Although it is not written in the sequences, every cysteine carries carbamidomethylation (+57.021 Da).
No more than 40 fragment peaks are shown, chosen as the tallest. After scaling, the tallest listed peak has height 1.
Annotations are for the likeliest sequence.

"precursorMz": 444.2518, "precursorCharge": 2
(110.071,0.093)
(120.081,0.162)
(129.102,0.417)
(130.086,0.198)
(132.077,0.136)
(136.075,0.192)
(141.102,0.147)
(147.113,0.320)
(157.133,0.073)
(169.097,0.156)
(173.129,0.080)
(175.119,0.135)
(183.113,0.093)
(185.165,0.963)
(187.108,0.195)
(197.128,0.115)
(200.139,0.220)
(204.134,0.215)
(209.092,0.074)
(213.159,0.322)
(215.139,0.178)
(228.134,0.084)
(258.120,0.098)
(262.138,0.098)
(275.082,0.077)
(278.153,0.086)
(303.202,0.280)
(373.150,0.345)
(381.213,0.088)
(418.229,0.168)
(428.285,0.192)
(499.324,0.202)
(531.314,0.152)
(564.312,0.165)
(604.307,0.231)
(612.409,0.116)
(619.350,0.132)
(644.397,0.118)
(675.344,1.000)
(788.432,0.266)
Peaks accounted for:
  675.34 y6
  185.17 a2
  129.10 y1-H2O
  373.15 internal AWD
  213.16 b2
  147.11 y1
  303.20 y3
  788.43 y7
  604.31 y5
  204.13 y2
  130.09 y1-NH3
  187.11 y2-NH3
  418.23 y4
Rank 1: VLAWDVGK - 99%
Formula: C42H66N10O11 | Calculated mass: 886.4913 Da | Error: -2.5 ppm | Bonds covered: 7 of 7 | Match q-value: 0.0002 | From protein: AP-3 complex subunit mu-1 (Ap3m1, Q9JKC8) | Neutral mass: 886.489 Da | Order not shown by the fragments: none

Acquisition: Organisms in this study: Homo sapiens and Mus musculus. The sample: strain: C57BL/6; material: cerebellum; genotype: wild type; extract: whole tissue lysate (8 M urea); method: Orbitrap Exploris 480. The peptides result from digestion with trypsin. Fragmentation by HCD.